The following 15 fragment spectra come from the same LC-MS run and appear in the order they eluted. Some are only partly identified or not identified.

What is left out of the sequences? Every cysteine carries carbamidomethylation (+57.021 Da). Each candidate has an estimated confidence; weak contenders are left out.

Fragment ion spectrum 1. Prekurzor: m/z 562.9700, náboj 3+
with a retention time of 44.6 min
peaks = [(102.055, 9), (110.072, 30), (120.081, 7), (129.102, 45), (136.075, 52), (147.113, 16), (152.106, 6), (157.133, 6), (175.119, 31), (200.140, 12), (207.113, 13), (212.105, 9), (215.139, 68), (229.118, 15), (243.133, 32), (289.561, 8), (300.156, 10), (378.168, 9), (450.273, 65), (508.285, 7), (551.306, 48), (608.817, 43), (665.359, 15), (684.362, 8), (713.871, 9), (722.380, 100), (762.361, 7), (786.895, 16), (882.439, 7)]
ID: LENLDSDVVQLRER isolated at M+1
Certainty: firm, 99%
Modified residues: none | Chemical formula: C70H120N22O26 | Protein match: Polymerase delta-interacting protein 2 (POLDIP2, Q9Y2S7) | Precursor neutral mass: 1685.888 Da (M+1 peak)
Ions assigned:
mz,ion
102.055,imm(E)
175.119,y1
215.139,a2
229.118,LD internal
243.133,b2
450.273,y7²⁺
551.306,y9²⁺
608.817,y10²⁺
665.359,y11²⁺
713.871,y12-NH3²⁺
722.380,y12²⁺
786.895,y13²⁺

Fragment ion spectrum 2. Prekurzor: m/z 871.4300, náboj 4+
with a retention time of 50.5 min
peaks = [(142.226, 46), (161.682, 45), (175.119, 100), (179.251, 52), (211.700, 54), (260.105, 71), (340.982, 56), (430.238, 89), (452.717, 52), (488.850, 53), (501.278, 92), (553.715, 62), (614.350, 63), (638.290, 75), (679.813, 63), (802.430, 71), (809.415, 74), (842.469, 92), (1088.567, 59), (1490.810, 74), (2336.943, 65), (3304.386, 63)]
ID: MQTDKPFDQTTISLQMGTNKGASQAGMLAPGTR isolated at M+1
Certainty: speculative, 35%
Other contenders: MQTDKPFDQTTISLQMGTN(deam)KGASQAGMLAPGTR (speculative, 20%)
Precursor neutral mass: 3481.691 Da (M+1 peak)
Ions assigned for the first candidate:
mz,ion
175.119,y1
260.105,b2
430.238,y4
501.278,y5
638.290,b11-H2O²⁺
802.430,y8
1088.567,y11

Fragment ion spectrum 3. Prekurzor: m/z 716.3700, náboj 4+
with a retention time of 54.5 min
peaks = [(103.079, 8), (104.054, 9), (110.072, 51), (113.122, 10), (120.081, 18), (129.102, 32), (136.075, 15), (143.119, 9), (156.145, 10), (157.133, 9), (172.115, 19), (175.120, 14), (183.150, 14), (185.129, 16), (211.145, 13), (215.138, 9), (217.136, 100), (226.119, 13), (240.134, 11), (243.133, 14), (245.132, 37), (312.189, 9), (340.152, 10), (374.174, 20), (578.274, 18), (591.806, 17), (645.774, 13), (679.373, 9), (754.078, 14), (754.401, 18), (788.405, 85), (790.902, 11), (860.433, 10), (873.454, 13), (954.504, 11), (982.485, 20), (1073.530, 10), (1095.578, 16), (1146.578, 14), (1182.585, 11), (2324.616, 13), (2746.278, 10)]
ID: MLEIDPQKVN(deam)INGGAVSLGHPIGMSGAR
Certainty: tentative, 60%
Other contenders: MLEIDPQKVNIN(deam)GGAVSLGHPIGMSGAR (speculative, 15%); MLEIDPQKVNINGGAVSLGHPIGMSGAR isolated at M+1 (speculative, 5%)
Precursor neutral mass: 2861.451 Da
Ions assigned for the first candidate:
mz,ion
104.054,imm(M)
110.072,imm(H)
175.120,y1
183.150,PI-CO internal
211.145,PI internal
215.138,LE-CO internal
217.136,a2
226.119,PQ internal
243.133,LE internal
245.132,b2
374.174,b3
578.274,y6
591.806,y12²⁺
679.373,y21³⁺
754.401,y23³⁺
788.405,y8
790.902,y17²⁺
873.454,y26³⁺
954.504,y20²⁺
982.485,y10
1095.578,y11

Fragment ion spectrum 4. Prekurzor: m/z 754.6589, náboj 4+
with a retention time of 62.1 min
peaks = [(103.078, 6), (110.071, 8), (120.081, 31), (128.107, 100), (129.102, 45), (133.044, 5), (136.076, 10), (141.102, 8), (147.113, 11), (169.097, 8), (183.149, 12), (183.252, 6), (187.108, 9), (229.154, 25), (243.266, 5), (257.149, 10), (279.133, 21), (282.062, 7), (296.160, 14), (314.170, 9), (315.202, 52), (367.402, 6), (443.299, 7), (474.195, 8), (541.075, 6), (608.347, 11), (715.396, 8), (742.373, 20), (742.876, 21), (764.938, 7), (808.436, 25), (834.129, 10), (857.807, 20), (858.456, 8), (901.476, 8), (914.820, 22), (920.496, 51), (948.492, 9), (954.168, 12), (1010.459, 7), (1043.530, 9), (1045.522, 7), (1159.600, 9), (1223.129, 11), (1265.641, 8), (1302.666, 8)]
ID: (ac)-LTGMAFRVPTANVSVVDLTCRLEKPAK
Certainty: tentative, 40%
Precursor neutral mass: 3014.606 Da
Ions assigned:
mz,ion
120.081,imm(F)
128.107,a1
129.102,y1-H2O
133.044,imm(C(cam))
141.102,PA-CO internal
147.113,y1
169.097,PA internal
187.108,VS internal
229.154,a2
257.149,b2
296.160,b3-H2O
314.170,b3
315.202,y3
443.299,y4
608.347,y10²⁺
715.396,y12²⁺
764.938,y13²⁺
808.436,y14²⁺
834.129,y22³⁺
857.807,y23³⁺
920.496,y25³⁺
954.168,y26³⁺

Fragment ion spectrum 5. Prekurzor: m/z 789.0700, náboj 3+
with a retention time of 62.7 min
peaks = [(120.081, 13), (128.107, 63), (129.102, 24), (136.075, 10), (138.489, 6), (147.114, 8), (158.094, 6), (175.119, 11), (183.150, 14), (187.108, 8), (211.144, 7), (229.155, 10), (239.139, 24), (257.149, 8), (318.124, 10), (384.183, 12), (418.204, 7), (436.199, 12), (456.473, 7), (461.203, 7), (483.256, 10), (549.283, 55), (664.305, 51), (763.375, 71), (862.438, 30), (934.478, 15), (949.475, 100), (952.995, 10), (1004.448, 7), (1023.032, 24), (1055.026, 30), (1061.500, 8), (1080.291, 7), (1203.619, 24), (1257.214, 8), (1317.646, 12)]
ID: (ac)-LTGM(ox)AFRVPTANVSVVDLTCR
Certainty: good, 85%
Modified residues: acetylation on the N-terminus and oxidation on M4 | Chemical formula: C101H169N29O32S2 | Protein match: Glyceraldehyde-3-phosphate dehydrogenase (GAPDH, P04406) | Precursor neutral mass: 2364.188 Da
Ions assigned:
mz,ion
120.081,imm(F)
128.107,a1
158.094,y1-NH3
175.119,y1
187.108,VS internal
229.155,a2
239.139,b2-H2O
257.149,b2
318.124,y2-NH3
384.183,PTAN internal
418.204,b7²⁺
436.199,y3
461.203,b4
483.256,PTANV internal
549.283,y4
664.305,y5
763.375,y6
862.438,y7
934.478,b8
949.475,y8
952.995,y17²⁺
1023.032,y19-CH4SO²⁺
1055.026,y19²⁺
1203.619,b11
1317.646,b12

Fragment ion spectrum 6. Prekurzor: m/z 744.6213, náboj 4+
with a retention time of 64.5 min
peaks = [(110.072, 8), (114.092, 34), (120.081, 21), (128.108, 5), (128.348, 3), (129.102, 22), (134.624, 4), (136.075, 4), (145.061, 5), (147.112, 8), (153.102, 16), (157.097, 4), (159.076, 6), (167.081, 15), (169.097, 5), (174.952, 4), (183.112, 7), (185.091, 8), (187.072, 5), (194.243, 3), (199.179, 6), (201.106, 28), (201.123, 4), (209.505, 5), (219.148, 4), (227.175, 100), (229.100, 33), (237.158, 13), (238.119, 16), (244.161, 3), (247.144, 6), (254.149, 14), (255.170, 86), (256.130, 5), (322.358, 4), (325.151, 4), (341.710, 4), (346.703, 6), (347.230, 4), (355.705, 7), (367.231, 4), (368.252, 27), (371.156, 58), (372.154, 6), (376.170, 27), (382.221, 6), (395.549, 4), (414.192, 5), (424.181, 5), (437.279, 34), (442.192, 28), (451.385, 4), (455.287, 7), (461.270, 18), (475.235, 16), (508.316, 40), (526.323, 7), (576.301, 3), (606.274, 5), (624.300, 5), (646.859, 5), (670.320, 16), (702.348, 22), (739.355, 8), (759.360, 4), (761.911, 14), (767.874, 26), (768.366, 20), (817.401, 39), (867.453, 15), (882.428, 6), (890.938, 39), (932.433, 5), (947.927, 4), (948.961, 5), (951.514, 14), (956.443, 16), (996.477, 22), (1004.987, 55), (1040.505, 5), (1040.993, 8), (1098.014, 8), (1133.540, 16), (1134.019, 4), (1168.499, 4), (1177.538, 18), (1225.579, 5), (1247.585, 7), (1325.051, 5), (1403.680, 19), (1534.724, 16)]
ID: (ac)-VIISAPSADAPMFVMGVNHEKYDNSLK
Certainty: good, 85%
Modified residues: acetylation on the N-terminus | Chemical formula: C132H207N33O41S2 | Protein match: Glyceraldehyde-3-phosphate dehydrogenase (GAPDH, P04406) | Precursor neutral mass: 2974.456 Da
Ions assigned:
mz,ion
110.072,imm(H)
114.092,a1
120.081,imm(F)
129.102,y1-H2O
136.075,imm(Y)
147.112,y1
157.097,GV internal
159.076,SA internal
167.081,PS-H2O internal
169.097,AP internal
183.112,IS-H2O internal
185.091,PS internal
187.072,AD internal
201.106,PM-CO internal
201.123,IS internal
219.148,FV-CO internal
227.175,a2
229.100,PM internal
237.158,b2-H2O
238.119,SAP-H2O internal
247.144,FV internal
255.170,b2
256.130,SAP internal
347.230,y3
368.252,b3
371.156,PSAD internal
376.170,PMF internal
437.279,b4-H2O
442.192,PSADA internal
455.287,b4
461.270,y4
475.235,PMFV internal
508.316,b5-H2O
526.323,b5
576.301,y5
606.274,PMFVM internal
624.300,y10²⁺
670.320,y17³⁺
702.348,y12²⁺
739.355,y6
759.360,y13-NH3²⁺
767.874,y13²⁺
817.401,y14²⁺
867.453,y7
882.428,y15-NH3²⁺
890.938,y15²⁺
947.927,y16-NH3²⁺
956.443,y16²⁺
996.477,y17-NH3²⁺
1004.987,y17²⁺
1040.505,y18²⁺
1098.014,y19²⁺
1133.540,y9
1225.579,y22²⁺
1247.585,y10
1403.680,y12
1534.724,y13

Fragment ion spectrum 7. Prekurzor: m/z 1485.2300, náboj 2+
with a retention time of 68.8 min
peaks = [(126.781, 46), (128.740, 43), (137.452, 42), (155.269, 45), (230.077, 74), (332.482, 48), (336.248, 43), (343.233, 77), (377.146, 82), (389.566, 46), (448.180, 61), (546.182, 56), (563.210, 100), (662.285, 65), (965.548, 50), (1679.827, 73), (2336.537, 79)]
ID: DNFADVQVSVVDCPDLTKEPFTFPVK isolated at M+2
Certainty: tentative, 60%
Precursor neutral mass: 2968.445 Da (M+2 peak)
Ions assigned:
mz,ion
230.077,b2
343.233,y3
377.146,b3
448.180,b4
546.182,b5-NH3
563.210,b5
662.285,b6

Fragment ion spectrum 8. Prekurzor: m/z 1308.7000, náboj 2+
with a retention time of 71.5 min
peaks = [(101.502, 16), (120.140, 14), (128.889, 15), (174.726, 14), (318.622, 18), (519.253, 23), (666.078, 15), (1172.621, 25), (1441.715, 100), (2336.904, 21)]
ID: GFTGGVQTVTLIPGDGIGPEISAAVMK isolated at M+1
Certainty: tentative, 60%
Precursor neutral mass: 2615.385 Da (M+1 peak)
Ions assigned:
mz,ion
519.253,b6
1172.621,y12
1441.715,y15

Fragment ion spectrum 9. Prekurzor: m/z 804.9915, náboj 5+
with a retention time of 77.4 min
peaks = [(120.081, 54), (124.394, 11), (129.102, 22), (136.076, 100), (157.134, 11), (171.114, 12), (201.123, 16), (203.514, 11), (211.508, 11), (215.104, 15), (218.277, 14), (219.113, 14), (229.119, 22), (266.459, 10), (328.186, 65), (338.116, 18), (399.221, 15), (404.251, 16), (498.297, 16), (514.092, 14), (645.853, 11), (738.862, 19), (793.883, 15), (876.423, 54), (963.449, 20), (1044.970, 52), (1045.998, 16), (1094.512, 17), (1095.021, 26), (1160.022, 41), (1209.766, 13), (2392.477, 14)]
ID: no confident match
Precursor neutral mass: 4019.921 Da

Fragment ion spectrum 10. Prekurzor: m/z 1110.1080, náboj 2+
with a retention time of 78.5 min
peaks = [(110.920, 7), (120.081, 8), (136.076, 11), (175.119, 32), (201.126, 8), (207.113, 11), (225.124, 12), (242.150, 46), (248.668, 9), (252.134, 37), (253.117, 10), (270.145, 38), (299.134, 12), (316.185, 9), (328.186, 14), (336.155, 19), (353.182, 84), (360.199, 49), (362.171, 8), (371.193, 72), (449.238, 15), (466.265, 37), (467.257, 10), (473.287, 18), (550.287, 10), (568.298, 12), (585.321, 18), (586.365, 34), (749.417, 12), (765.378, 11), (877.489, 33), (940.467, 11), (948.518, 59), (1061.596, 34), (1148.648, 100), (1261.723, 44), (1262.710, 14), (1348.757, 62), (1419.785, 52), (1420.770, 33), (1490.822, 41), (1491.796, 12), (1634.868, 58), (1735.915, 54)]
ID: (ac)-QVTITGSAASISLAQYLINAR
Certainty: good, 85%
Modified residues: acetylation on the N-terminus | Chemical formula: C97H163N27O32 | Protein match: Poly(rC)-binding protein 1 (PCBP1, Q15365) | Precursor neutral mass: 2218.201 Da
Ions assigned:
mz,ion
136.076,imm(Y)
175.119,y1
242.150,a2
252.134,b2-H2O
253.117,b2-NH3
270.145,b2
316.185,TIT internal
353.182,b3-H2O
360.199,y3
371.193,b3
466.265,b4-H2O
467.257,b4-NH3
473.287,y4
568.298,b5-NH3
585.321,b5
586.365,y5
749.417,y6
877.489,y7
940.467,b10-H2O
948.518,y8
1061.596,y9
1148.648,y10
1261.723,y11
1348.757,y12
1419.785,y13
1490.822,y14
1634.868,y16
1735.915,y17

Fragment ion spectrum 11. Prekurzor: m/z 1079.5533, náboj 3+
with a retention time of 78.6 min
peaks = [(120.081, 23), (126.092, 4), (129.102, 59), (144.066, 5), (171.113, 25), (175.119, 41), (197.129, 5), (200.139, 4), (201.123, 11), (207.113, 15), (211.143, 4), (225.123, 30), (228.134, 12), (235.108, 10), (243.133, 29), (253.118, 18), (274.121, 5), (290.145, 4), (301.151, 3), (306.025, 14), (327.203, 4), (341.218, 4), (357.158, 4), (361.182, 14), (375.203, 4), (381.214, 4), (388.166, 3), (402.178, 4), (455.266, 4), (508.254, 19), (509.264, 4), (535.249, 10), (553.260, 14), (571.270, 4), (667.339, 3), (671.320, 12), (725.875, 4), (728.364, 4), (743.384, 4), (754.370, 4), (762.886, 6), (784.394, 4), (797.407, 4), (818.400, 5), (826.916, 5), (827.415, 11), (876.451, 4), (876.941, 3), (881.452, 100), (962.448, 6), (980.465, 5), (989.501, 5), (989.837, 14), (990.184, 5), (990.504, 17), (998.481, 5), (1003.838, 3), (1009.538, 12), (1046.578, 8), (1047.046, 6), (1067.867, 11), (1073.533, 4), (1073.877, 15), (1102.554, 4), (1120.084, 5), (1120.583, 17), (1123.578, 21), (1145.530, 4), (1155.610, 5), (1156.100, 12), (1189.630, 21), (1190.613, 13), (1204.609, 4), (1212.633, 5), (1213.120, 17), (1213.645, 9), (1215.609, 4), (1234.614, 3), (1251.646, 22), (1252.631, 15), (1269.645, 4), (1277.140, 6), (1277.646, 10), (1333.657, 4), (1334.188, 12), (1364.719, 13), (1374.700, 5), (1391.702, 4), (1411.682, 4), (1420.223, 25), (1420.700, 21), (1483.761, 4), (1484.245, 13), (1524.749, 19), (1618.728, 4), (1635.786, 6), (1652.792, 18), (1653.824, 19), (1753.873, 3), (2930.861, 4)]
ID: (ac)-EVKGDLENAFLNLVQCIQNKPLYFADR
Certainty: fair, 70%
Precursor neutral mass: 3235.638 Da
Ions assigned:
mz,ion
120.081,imm(F)
144.066,a1
175.119,y1
200.139,LN-CO internal
211.143,PL internal
228.134,LN internal
243.133,a2
253.118,b2-H2O
274.121,CI internal
290.145,y2
301.151,KGD internal
327.203,NLV internal
341.218,LNL internal
361.182,y3
375.203,FLN internal
381.214,b3-H2O
388.166,VQC internal
402.178,QCI internal
508.254,y4
553.260,b5-H2O
571.270,b5
667.339,b6-NH3
671.320,y5
743.384,b13²⁺
754.370,y12-NH3²⁺
762.886,y12²⁺
784.394,y6
818.400,y13-NH3²⁺
826.916,y13²⁺
876.451,y14²⁺
881.452,y7
980.465,b9-H2O
998.481,b9
1009.538,y8
1073.533,precursor-H2O³⁺
1073.877,precursor-NH3³⁺
1120.084,y18²⁺
1123.578,y9
1145.530,b10
1155.610,y19²⁺
1212.633,y20²⁺
1234.614,y10-NH3
1251.646,y10
1277.140,y21²⁺
1277.646,y21²⁺+i
1364.719,y11
1483.761,y25²⁺
1524.749,y12
1635.786,y13-NH3
1652.792,y13

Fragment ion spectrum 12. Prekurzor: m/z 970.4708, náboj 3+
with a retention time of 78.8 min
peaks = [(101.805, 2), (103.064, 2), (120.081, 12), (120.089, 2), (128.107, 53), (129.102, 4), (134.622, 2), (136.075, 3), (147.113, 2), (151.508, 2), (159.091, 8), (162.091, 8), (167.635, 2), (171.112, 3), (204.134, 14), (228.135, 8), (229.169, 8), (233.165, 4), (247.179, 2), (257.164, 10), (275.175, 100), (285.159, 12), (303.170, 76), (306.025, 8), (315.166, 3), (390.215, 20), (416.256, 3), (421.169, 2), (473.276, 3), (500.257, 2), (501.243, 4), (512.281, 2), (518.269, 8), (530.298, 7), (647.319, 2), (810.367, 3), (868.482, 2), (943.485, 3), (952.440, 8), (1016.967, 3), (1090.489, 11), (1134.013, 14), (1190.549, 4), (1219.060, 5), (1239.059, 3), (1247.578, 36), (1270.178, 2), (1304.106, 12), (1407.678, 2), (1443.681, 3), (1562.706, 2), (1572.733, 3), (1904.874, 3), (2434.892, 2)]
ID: (ac)-LFIGGLSFETTEESLRNYYEQWGK
Certainty: fair, 80%
Precursor neutral mass: 2908.391 Da
Ions assigned:
mz,ion
120.081,imm(F)
128.107,a1
129.102,y1-H2O
136.075,imm(Y)
147.113,y1
159.091,imm(W)
171.112,IG internal
204.134,y2
228.135,IGG internal
275.175,a2
285.159,b2-H2O
303.170,b2
315.166,GGLS internal
390.215,y3
416.256,b3
421.169,YEQ internal
473.276,b4
500.257,y4-H2O
501.243,y4-NH3
512.281,b5-H2O
518.269,y4
530.298,b5
647.319,y5
810.367,y6
952.440,y15²⁺
1016.967,y16²⁺
1090.489,y17²⁺
1134.013,y18²⁺
1190.549,y19²⁺
1219.060,y20²⁺
1239.059,y21-NH3²⁺
1247.578,y21²⁺
1304.106,y22²⁺
1443.681,y11
1572.733,y12

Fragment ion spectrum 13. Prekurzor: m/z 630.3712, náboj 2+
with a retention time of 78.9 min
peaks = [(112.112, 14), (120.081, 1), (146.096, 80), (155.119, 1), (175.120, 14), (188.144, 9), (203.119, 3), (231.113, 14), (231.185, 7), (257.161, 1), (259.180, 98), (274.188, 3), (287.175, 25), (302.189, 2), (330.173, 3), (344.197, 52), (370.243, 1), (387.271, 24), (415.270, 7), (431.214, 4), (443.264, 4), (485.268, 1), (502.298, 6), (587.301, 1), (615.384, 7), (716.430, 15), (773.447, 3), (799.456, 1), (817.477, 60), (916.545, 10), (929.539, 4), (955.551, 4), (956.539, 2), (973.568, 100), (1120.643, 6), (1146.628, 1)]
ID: (+26)-IFGVTTLDIVR
Certainty: good, 85%
Modified residues: an acetaldehyde adduct on the N-terminus | Protein match: Malate dehydrogenase, mitochondrial (MDH2, P40926) | Precursor neutral mass: 1258.728 Da
Ions assigned:
mz,ion
112.112,a1
120.081,imm(F)
175.120,y1
257.161,y2-NH3
259.180,a2
274.188,y2
287.175,b2
344.197,b3
370.243,y3-NH3
387.271,y3
415.270,a4
431.214,TTLD internal
443.264,b4
485.268,y4-NH3
502.298,y4
615.384,y5
716.430,y6
817.477,y7
916.545,y8
955.551,y9-H2O
956.539,y9-NH3
973.568,y9
1120.643,y10

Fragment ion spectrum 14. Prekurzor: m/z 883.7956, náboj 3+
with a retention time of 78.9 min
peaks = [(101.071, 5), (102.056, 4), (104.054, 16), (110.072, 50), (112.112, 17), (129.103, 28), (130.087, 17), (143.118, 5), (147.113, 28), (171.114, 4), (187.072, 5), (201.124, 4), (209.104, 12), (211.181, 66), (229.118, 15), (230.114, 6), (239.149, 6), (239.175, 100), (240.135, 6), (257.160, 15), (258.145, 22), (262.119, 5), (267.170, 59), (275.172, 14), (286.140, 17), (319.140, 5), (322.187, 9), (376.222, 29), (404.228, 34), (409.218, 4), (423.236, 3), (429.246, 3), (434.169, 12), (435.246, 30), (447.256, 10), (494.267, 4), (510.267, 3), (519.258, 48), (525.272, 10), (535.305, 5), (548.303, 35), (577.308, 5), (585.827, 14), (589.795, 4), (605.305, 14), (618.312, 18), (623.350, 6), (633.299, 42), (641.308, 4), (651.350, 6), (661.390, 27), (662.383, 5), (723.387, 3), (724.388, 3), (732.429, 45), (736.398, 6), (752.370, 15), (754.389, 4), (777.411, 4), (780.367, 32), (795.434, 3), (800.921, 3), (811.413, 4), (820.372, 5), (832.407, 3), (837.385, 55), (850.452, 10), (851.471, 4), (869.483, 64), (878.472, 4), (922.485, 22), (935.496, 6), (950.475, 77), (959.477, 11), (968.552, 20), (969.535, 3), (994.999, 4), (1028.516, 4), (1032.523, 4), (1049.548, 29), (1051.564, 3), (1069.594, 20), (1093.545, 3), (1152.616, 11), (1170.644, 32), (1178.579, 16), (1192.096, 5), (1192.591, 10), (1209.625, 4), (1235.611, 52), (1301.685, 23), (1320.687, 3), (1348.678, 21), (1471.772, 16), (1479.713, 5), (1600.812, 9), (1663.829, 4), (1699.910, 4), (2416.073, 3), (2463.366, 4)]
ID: unknown
Precursor neutral mass: 2648.365 Da

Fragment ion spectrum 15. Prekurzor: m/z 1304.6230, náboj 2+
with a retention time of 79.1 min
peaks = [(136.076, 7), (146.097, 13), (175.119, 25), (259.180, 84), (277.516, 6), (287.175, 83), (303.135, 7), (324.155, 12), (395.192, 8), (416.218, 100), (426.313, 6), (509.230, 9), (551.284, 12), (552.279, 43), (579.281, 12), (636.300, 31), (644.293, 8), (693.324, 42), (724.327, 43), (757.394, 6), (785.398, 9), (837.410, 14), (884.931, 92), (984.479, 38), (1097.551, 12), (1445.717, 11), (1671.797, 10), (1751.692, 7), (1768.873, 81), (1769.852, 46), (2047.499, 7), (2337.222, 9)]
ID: (+26)-LFEYGGFPPEANYLFLGDYVDR
Certainty: good, 90%
Modified residues: an acetaldehyde adduct on the N-terminus | Protein match: Serine/threonine-protein phosphatase PP1-beta catalytic subunit (PPP1CB, P62140) | Precursor neutral mass: 2607.231 Da
Ions assigned:
mz,ion
136.076,imm(Y)
175.119,y1
259.180,a2
287.175,b2
324.155,PPE internal
395.192,PPEA internal
416.218,b3
551.284,a4
552.279,y4
579.281,b4
636.300,b5
693.324,b6
724.327,y6
837.410,y7
884.931,y15²⁺
984.479,y8
1445.717,y12
1671.797,y14

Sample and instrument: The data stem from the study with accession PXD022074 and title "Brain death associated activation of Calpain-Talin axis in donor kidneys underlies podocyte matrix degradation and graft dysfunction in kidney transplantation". Material from Homo sapiens was analysed. The proteins underwent trypsin digestion. The experiment used Q Exactive HF as its mass spectrometer.